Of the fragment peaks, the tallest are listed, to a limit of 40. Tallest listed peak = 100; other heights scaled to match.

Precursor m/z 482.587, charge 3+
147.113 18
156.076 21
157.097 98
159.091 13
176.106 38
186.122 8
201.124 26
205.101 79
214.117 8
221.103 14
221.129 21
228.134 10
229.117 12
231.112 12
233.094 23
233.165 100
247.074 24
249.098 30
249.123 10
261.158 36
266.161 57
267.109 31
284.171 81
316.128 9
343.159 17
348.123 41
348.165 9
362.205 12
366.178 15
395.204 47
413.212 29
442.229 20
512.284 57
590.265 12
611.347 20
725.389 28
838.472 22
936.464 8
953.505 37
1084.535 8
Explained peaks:
m/z 147.113: y1
m/z 186.122: int(NV-CO)
m/z 201.124: int(DL-CO)
m/z 205.101: int(TM-CO)
m/z 214.117: int(NV)
m/z 221.129: int(FT-CO)
m/z 228.134: int(LN)
m/z 229.117: int(DL)
m/z 231.112: int(FT-H2O)
m/z 233.094: int(TM)
m/z 233.165: a2
m/z 247.074: int(MD)
m/z 249.098: int(EH-H2O)
m/z 249.123: int(FT)
m/z 261.158: b2
m/z 266.161: y2-H2O
m/z 267.109: int(EH)
m/z 284.171: y2
m/z 343.159: int(DLN)
m/z 348.123: int(TMD)
m/z 348.165: int(VEH-H2O)
m/z 362.205: b3
m/z 366.178: int(VEH)
m/z 395.204: y3-H2O
m/z 413.212: y3
m/z 442.229: int(DLNV)
m/z 512.284: y4
m/z 590.265: b5-H2O
m/z 611.347: y5
m/z 725.389: y6
m/z 838.472: y7
m/z 936.464: y8-NH3
m/z 953.505: y8
m/z 1084.535: y9
Best hit: LFTMDLNVVEHK
P(correct): 99%
Other candidates: none
Modifications: none
Elemental formula: C65H104N16O19S
Theoretical neutral mass: 1444.7384 Da
Share of listed intensity explained: 83%
Bonds covered: 10 of 11
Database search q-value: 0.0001
Protein: Transformation/transcription domain-associated protein (TRRAP, Q9Y4A5)
Organism: Homo sapiens
Measured neutral mass: 1444.739 Da
Order not fixed by the main ion series: L1-F2

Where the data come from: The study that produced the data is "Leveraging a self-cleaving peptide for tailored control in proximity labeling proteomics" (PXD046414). The analysed material came from Homo sapiens. The sample: material: cells; extract: streptavidin pull-down of biotinylated proteins. Proteolysis: trypsin. The spectra were recorded on Q Exactive HF. Where isotope peaks gave a fragment's charge, it was converted to its singly charged m/z.